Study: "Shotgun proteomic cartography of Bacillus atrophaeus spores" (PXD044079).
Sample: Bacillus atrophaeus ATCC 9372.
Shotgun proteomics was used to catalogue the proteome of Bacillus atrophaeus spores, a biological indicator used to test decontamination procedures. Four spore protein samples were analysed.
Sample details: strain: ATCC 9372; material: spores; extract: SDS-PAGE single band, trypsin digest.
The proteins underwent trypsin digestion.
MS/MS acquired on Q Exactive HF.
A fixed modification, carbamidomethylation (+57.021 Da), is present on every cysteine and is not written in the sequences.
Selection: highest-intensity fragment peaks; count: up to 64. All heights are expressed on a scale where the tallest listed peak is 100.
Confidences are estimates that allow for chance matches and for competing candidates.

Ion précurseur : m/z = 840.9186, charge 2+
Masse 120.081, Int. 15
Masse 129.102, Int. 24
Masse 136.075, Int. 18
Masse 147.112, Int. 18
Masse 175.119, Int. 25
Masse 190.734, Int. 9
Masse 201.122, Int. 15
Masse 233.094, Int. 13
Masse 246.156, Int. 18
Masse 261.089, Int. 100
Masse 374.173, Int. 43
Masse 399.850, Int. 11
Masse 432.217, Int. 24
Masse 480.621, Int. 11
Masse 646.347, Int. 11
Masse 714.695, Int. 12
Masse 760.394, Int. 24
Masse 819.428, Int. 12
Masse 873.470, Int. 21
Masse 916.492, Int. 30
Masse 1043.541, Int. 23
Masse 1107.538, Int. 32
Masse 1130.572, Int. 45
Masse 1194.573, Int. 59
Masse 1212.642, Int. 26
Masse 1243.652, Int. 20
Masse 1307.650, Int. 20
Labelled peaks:
  175.119 y1
  246.156 y2
  432.217 y4
  646.347 y6
  760.394 y7
  873.470 y8
  1107.538 y10
  1194.573 y11
  1307.650 y12
  261.089 b2
  374.173 b3
  1043.541 y10-CH4SO
  1130.572 y11-CH4SO
  1243.652 y12-CH4SO
  233.094 a2
  201.122 int LS
Possible identities:
1. MEILSSM(+15.99)LNTLGEAR 99%
Modified residues: oxidation on M7; Molecular formula: C69H121N19O25S2; Monoisotopic mass: 1679.8222 Da; Mass error: +0.2 ppm; Explained intensity: 73%; Organism: Bacillus atrophaeus; Neutral mass: 1679.823 Da